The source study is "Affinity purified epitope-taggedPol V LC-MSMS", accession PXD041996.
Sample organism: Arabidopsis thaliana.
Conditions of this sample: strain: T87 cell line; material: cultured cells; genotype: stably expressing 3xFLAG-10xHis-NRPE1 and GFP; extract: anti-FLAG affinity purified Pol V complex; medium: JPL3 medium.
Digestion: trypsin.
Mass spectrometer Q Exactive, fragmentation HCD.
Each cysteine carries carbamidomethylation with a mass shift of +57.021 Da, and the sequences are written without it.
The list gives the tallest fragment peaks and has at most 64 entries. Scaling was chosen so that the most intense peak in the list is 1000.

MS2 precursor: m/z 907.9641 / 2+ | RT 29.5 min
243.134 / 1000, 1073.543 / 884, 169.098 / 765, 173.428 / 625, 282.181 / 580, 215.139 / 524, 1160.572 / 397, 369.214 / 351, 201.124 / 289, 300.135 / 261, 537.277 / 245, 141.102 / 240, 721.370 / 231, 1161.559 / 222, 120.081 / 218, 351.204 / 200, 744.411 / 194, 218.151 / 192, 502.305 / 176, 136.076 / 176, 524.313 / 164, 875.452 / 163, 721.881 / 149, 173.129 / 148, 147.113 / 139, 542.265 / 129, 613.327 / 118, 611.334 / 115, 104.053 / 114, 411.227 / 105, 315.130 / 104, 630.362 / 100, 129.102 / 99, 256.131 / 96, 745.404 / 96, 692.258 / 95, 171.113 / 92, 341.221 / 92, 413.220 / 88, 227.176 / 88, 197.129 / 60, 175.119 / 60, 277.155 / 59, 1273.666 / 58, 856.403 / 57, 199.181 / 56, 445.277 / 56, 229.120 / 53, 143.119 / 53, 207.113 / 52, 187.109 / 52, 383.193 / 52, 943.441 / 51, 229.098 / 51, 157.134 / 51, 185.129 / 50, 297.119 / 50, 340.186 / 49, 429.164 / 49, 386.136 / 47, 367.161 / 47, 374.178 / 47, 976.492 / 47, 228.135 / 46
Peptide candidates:
- LEMPALSPTMNQGNIAK	very strong
Modified residues: none
Monoisotopic mass: 1813.9066 Da
Precursor mass error: +3.9 ppm
Explained intensity: 65%
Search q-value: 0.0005
Cleavage: one end was not made by the enzyme
Fragment matches: Imm-M (104.053), y1-H2O (129.102), int(PA-CO) (141.102), y1 (147.113), int(AL-CO) (157.134), int(PA) (169.098), int(AL) (185.129), y2-NH3 (201.124), a2 (215.139), y2 (218.151), int(NI) (228.135), b2 (243.134), int(PAL) (282.181), int(PALS) (369.214), b3 (374.178), int(MPAL) (413.220), y4 (445.277), y5 (502.305), y10²⁺ (537.277), b5 (542.265), y6-NH3 (613.327), y6 (630.362), y14²⁺ (721.370), y7 (744.411), y8 (875.452), y9 (976.492), y10 (1073.543), y11 (1160.572), y12 (1273.666)